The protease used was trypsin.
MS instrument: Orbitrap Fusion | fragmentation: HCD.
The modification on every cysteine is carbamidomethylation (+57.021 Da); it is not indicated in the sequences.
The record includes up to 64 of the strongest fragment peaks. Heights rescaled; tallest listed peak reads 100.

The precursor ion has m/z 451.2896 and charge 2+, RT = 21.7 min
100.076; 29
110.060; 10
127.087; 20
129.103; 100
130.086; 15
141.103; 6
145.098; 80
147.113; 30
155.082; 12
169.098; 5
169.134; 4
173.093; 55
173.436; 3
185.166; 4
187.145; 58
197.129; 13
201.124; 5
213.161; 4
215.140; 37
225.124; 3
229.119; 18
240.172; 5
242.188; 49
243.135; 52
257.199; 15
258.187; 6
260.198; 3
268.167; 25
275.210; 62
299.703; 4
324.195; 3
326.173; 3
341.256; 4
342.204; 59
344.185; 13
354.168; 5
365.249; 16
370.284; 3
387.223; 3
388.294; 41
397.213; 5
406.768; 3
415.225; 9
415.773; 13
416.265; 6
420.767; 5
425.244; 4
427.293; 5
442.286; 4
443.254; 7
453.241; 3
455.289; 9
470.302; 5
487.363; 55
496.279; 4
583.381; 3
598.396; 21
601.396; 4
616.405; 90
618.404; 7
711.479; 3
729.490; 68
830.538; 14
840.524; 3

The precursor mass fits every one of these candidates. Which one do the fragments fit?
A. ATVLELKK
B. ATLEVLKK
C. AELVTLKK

Answer: B

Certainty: high
Ions assigned: 129.10 = y1-H2O, 616.41 = y5, 145.10 = a2, 729.49 = y6, 275.21 = y2, 342.20 = int. LEV, 187.15 = int. TL-CO, 487.36 = y4, 173.09 = b2, 243.14 = int. LE, 242.19 = int. LK, 388.29 = y3, 215.14 = int. TL, 147.11 = y1, 268.17 = b3-H2O, 598.40 = y5-H2O, 229.12 = int. EV, 365.25 = y6^2+, 130.09 = y1-NH3, 257.20 = y2-H2O, 830.54 = y7, 415.77 = y7^2+, 197.13 = int. TL-H2O, 344.19 = int. TLE, 155.08 = b2-H2O, 415.23 = b4, 455.29 = int. LEVL, 443.25 = int. TLEV, 201.12 = int. EV-CO, 397.21 = b4-H2O, 470.30 = int. EVLK, 496.28 = b5-H2O, 341.26 = int. VLK, 299.70 = y5-H2O^2+, 442.29 = precursor-H2O^2+, 213.16 = int. VL, 185.17 = int. VL-CO, 324.20 = int. LEV-H2O, 225.12 = int. LE-H2O, 370.28 = y3-H2O, 406.77 = y7-H2O^2+, 326.17 = int. TLE-H2O, 711.48 = y6-H2O, 387.22 = a4